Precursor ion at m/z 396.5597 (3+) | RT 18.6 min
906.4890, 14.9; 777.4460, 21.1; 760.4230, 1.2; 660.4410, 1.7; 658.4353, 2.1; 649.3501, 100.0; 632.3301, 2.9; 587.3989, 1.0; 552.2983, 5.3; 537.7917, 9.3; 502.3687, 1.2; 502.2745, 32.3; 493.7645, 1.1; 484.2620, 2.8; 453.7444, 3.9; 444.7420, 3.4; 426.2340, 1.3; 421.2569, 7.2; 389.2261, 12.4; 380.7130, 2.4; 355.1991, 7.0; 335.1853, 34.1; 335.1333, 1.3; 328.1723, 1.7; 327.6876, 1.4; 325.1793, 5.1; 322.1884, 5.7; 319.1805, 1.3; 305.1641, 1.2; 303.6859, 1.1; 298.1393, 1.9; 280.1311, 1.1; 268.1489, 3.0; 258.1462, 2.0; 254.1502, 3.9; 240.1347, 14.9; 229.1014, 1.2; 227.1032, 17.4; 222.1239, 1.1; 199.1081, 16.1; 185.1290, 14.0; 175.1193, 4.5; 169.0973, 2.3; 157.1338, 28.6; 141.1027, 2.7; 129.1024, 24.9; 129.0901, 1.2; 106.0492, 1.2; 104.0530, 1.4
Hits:
#1 IAPEKPMVFR, secure
Chemical formula: C55H90N14O13S
Calculated mass: 1186.6533 Da
Intensity explained: 89%
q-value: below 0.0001
From protein: Arginine--tRNA ligase (argS, Q6LYG5)
Location: 427-436
Order taken from the database: none
Matched peaks:
906.4890, 14.9 (y(7)); 777.4460, 21.1 (y(6)); 760.4230, 1.2 (y(6)-NH3); 660.4410, 1.7 (none); 658.4353, 2.1 (none); 649.3501, 100.0 (y(5)); 632.3301, 2.9 (y(5)-NH3); 587.3989, 1.0 (none); 552.2983, 5.3 (y(4)); 537.7917, 9.3 (y(9)^2+); 502.3687, 1.2 (none); 502.2745, 32.3 (y(8)^2+); 493.7645, 1.1 (y(8)-NH3^2+); 484.2620, 2.8 (none); 453.7444, 3.9 (y(7)^2+); 444.7420, 3.4 (y(7)-H2O^2+); 426.2340, 1.3 (int. APEK); 421.2569, 7.2 (y(3)); 389.2261, 12.4 (y(6)^2+); 380.7130, 2.4 (y(6)-NH3^2+); 355.1991, 7.0 (int. PEK); 335.1853, 34.1 (y(8)^3+); 335.1333, 1.3 (none); 328.1723, 1.7 (int. PMV); 327.6876, 1.4 (none); 325.1793, 5.1 (y(5)^2+); 322.1884, 5.7 (y(2)); 319.1805, 1.3 (none); 305.1641, 1.2 (y(2)-NH3); 303.6859, 1.1 (none); 298.1393, 1.9 (int. APE); 280.1311, 1.1 (int. APE-H2O); 268.1489, 3.0 (none); 258.1462, 2.0 (int. EK); 254.1502, 3.9 (none); 240.1347, 14.9 (int. EK-H2O); 229.1014, 1.2 (int. PM); 227.1032, 17.4 (int. PE); 222.1239, 1.1 (none); 199.1081, 16.1 (int. PE-CO); 185.1290, 14.0 (b(2)); 175.1193, 4.5 (y(1)); 169.0973, 2.3 (int. AP); 157.1338, 28.6 (a(2)); 141.1027, 2.7 (int. AP-CO); 129.1024, 24.9 (none); 129.0901, 1.2 (none); 106.0492, 1.2 (none); 104.0530, 1.4 (imm. M)

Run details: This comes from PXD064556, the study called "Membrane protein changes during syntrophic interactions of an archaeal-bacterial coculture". The study covers Nitratidesulfovibrio vulgaris str. Hildenborough and Methanococcus maripaludis S2. Recorded for this sample: treatment: monoculture; material: whole cells; medium: CCMA medium, anaerobic, 37 °C; time: stationary phase. Digestion of the proteins employed trypsin. Spectra were acquired by HCD fragmentation; the instrument was Orbitrap Exploris 480.